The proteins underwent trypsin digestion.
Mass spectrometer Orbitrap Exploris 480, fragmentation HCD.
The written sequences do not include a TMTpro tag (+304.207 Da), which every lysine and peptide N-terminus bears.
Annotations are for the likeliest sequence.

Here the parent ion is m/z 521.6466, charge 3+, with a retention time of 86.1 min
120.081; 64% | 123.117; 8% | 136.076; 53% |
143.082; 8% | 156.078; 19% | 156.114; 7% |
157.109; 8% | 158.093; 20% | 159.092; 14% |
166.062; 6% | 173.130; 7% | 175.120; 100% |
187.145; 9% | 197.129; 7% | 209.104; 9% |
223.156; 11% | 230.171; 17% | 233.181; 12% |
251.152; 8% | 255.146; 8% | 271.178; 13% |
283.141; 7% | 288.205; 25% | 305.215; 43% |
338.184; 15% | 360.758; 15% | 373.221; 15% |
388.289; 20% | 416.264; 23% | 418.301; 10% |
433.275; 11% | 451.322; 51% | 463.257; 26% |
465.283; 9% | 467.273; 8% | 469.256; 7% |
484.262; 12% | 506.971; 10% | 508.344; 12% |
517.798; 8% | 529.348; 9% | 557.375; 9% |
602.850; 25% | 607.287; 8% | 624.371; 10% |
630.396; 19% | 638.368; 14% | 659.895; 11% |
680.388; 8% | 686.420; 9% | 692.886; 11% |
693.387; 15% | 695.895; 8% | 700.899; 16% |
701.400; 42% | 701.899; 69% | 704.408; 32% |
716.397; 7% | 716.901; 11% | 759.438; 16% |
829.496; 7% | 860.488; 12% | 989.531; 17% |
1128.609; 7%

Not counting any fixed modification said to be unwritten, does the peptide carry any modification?
Modifications to report: none.

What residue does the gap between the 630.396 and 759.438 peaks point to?
The gap amounts to 129.042; the matching residue is glutamate (E) at residue mass 129.043.

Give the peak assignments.
175.120 y1+ +R, 288.205 y2+ +L, 416.264 y4+ +GA, 529.348 y5+ +L, 630.396 y6+ +T, 759.438 y7+ +E, 860.488 y8+ +T, 989.531 y9+ +E, 418.301 b1+ +L, 467.273 b5++, 517.798 b6++ +T, 602.850 b8++ +LG, 638.368 b9++ +A, 157.109 y1-H2O+, 158.093 y1-NH3+, 271.178 y2-NH3+, 1128.609 y10-NH3+, 557.375 b2-NH3+, 686.420 b3-NH3+, 305.215 whole tag

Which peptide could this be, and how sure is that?
LRETETLGALR - confident, 99%

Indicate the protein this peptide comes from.
Ecotropic viral integration site 5 like (Evi5l, H3BKQ3), residues 480 to 490.

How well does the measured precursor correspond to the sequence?
The computed m/z is 521.6444; the error is therefore +4.3 ppm.

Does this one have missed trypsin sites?
The number of missed sites is 1: after R2.

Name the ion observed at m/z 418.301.
The peak at m/z 418.301 is b1+: the first residue (L), charge 1+.